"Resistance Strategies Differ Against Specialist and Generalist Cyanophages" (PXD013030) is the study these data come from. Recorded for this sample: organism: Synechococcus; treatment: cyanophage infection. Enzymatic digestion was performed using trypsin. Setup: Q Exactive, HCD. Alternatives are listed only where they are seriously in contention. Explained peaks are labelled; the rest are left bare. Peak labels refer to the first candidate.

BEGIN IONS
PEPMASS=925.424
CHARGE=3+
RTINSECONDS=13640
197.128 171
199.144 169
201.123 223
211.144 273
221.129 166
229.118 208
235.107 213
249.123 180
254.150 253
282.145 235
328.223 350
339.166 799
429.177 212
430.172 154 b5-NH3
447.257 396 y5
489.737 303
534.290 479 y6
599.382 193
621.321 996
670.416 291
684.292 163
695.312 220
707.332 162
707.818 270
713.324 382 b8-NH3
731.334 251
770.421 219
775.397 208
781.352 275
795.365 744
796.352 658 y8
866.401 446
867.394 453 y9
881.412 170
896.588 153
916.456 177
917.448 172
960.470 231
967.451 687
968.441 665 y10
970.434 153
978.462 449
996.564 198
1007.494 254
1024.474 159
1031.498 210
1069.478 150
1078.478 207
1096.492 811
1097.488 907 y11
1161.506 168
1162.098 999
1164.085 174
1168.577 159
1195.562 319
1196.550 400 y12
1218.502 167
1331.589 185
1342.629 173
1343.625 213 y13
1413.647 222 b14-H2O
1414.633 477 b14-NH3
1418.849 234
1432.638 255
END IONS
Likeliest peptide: AGNFGPSVWDEGLTFVETAM(ox)S(fo)SGGSVK (less likely)